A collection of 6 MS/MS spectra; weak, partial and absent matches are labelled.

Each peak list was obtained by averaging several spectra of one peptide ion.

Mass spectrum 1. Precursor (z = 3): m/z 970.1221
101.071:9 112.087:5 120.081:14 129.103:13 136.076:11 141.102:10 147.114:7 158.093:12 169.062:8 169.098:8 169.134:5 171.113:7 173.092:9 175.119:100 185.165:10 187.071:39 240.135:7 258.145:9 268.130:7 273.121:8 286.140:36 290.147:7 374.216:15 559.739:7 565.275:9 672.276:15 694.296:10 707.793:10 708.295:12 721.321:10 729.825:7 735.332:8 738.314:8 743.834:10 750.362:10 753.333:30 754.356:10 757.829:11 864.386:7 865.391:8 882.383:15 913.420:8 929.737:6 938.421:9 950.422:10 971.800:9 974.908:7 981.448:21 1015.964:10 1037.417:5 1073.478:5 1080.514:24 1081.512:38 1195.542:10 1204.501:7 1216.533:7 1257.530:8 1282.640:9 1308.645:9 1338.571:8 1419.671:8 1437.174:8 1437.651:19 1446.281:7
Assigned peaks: y1 = 175.119; y2 = 290.147; y4 = 565.275; y6 = 753.333; y7 = 882.383; y8 = 981.448; y9 = 1080.514; y10 = 1195.542; b2 = 187.071; b3 = 286.140; y1-NH3 = 158.093; y2-NH3 = 273.121; y6-H2O = 735.332; y12-H2O = 1419.671; b2-H2O = 169.062; b3-H2O = 268.130; a3 = 258.145; int GL = 171.113; Imm-Q = 101.071; Imm-R-NH3 = 112.087; Imm-F = 120.081
Leading candidate: EGVITVE[+57.0215]DGTGLQDELDVVEGMQFDR (speculative); EGVITVEDGTGLQD[+57.0215]ELDVVEGMQFDR (speculative); EGVITVED[+57.0215]GTGLQDELDVVEGMQFDR (speculative); EGVITVEDGTGLQDE[+57.0215]LDVVEGMQFDR (speculative)
The site of the modification is ambiguous.

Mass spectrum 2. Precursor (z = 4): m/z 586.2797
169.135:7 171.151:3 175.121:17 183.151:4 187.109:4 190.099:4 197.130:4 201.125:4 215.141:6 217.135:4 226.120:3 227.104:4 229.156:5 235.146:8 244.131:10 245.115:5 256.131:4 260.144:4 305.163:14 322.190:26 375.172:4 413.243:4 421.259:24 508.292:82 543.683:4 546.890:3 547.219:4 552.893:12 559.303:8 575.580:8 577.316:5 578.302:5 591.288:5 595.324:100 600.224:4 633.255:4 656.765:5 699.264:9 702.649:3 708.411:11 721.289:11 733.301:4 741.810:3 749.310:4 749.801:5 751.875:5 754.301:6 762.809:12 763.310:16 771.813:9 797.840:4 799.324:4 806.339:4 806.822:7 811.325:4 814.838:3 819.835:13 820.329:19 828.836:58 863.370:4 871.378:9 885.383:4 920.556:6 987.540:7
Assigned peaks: y1 = 175.121; y2 = 322.190; y3 = 421.259; y4 = 508.292; y5 = 595.324; y6 = 708.411; b2 = 260.144; b3 = 375.172; b5 = 633.255; y2-NH3 = 305.163; y5-H2O = 577.316; y5-NH3 = 578.302; int SV = 187.109; int LS = 201.125; int KD = 244.131
Leading candidate: MKDEEW[+15.9949]NDIIETNLSSVFR (good)
Modifications: oxidation on W6 | Monoisotopic mass: 2341.0896 Da | Cleavages seen: 9 of 18

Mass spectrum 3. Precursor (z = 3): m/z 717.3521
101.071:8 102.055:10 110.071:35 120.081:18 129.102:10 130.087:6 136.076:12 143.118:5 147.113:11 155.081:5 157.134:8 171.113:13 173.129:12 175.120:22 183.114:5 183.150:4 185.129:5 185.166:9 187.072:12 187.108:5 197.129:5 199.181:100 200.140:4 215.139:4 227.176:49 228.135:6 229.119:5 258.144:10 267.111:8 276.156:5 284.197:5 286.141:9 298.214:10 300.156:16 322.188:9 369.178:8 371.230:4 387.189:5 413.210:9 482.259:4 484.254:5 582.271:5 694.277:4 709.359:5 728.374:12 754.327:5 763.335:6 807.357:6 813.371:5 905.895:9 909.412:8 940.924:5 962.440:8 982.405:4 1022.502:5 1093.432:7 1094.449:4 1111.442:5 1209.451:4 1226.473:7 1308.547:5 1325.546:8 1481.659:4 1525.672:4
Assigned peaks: y1 = 147.113; y2 = 276.156; y3 = 413.210; y4 = 484.254; y6 = 728.374; y8 = 982.405; y9 = 1111.442; y10 = 1226.473; y11 = 1325.546; y13 = 1525.672; y13++ = 763.335; y16++ = 905.895; y17++ = 962.440; b2 = 227.176; y1-H2O = 129.102; y1-NH3 = 130.087; y2-H2O = 258.144; y9-H2O = 1093.432; y10-NH3 = 1209.451; y13-H2O++ = 754.327; a2 = 199.181; int IG-CO = 143.118; int IG = 171.113; int GE = 187.072; int EV = 229.119; int HE = 267.111; int LIG = 284.197; int GEV = 286.141; int IGE = 300.156; int GEVT = 387.189; int PFAHE = 582.271; Imm-E = 102.055; Imm-H = 110.071; Imm-F = 120.081; y9-H2O isotope = 1094.449
Leading candidate: ILIGEVTVVDESEPFAHEK with a potassium ion in place of a proton (+37.956 Da) (unlocalised) (firm)

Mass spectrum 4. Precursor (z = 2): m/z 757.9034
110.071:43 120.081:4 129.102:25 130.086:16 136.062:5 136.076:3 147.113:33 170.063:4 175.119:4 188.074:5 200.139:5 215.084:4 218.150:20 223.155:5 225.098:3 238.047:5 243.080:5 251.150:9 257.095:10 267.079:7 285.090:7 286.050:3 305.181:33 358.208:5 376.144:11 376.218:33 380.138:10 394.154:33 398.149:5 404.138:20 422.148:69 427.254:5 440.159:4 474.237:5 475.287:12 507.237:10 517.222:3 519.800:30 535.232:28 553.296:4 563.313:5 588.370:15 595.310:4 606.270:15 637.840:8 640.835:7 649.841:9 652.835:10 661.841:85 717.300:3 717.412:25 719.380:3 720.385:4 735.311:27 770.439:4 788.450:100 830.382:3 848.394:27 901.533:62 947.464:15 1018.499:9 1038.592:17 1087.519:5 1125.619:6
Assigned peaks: y1 = 147.113; y2 = 218.150; y3 = 305.181; y4 = 376.218; y5 = 475.287; y6 = 588.370; y7 = 717.412; y8 = 788.450; y9 = 901.533; y10 = 1038.592; y10++ = 519.800; y11 = 1125.619; y11++ = 563.313; y1-H2O = 129.102; y1-NH3 = 130.086; y2-H2O = 200.139; y4-H2O = 358.208; y8-H2O = 770.439; int HL-CO = 223.155; int SH = 225.098; int HL = 251.150; int LAEL = 427.254; Imm-H = 110.071
Leading candidate: KNM[+15.9949]SHLAELVASAK (firm)
Modifications: oxidation on M3 | Monoisotopic mass: 1513.7923 Da | Cleavages seen: 11 of 13

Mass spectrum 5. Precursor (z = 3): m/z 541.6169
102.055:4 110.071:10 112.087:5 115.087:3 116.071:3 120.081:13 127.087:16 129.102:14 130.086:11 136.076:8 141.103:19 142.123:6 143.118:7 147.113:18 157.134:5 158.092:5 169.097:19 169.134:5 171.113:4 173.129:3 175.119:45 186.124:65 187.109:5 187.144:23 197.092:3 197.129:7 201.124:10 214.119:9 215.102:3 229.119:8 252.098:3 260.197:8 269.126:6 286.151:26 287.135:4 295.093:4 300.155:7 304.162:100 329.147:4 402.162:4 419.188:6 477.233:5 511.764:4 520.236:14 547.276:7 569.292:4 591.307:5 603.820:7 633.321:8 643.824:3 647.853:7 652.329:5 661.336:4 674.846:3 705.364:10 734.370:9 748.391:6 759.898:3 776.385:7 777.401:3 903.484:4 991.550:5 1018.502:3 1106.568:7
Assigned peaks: y1 = 175.119; y2 = 304.162; y3 = 419.188; y4 = 520.236; y5 = 633.321; y6 = 734.370; y13++ = 705.364; b2 = 214.119; b8 = 776.385; y1-NH3 = 158.092; y2-H2O = 286.151; y2-NH3 = 287.135; y3-NH3 = 402.162; b2-NH3 = 197.092; a2 = 186.124; a8 = 748.391; int GI-CO = 143.118; int GI = 171.113; Imm-E = 102.055; Imm-R-NH3 = 112.087; b8 isotope = 777.401
Leading candidate: NVDLALAGITITDER with a sodium ion in place of a proton (+21.982 Da) (unlocalised) (firm)

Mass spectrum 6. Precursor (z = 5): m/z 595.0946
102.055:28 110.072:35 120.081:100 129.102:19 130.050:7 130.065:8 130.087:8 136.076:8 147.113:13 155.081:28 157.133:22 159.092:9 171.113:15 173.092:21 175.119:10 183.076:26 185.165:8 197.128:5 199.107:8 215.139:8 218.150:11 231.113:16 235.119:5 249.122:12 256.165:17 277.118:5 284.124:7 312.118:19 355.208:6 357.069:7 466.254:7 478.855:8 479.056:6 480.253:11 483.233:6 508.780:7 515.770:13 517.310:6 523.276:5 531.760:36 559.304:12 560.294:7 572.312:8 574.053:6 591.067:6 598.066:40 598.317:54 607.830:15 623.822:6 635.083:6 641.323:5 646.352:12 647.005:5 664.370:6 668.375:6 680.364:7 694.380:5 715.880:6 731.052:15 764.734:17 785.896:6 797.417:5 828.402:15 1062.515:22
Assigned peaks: y1 = 147.113; y2 = 218.150; y3 = 355.208; y6 = 668.375; y7 = 828.402; y8++ = 483.233; y9 = 1062.515; y9++ = 531.760; y11++ = 623.822; y12++ = 680.364; y13++ = 715.880; y14+++ = 523.276; y1-H2O = 129.102; y1-NH3 = 130.087; b2-H2O = 183.076; b3-H2O = 312.118; a1 = 102.055; a2 = 173.092; int GI = 171.113; int PH = 235.119; int EF-CO = 249.122; int AIA = 256.165; int EF = 277.118; Imm-H = 110.072; Imm-F = 120.081
Leading candidate: EAEFPT[+42.0106]GIM[+15.9949]LEQHAIAIPHC[+57.0215]EAIHAK (good)
Modifications: acetylation on T6, oxidation on M9 and carbamidomethylation on C20 | Monoisotopic mass: 2970.4368 Da | Cleavages seen: 11 of 25

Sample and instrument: Species sampled: Escherichia coli. Method used for fragmentation: HCD.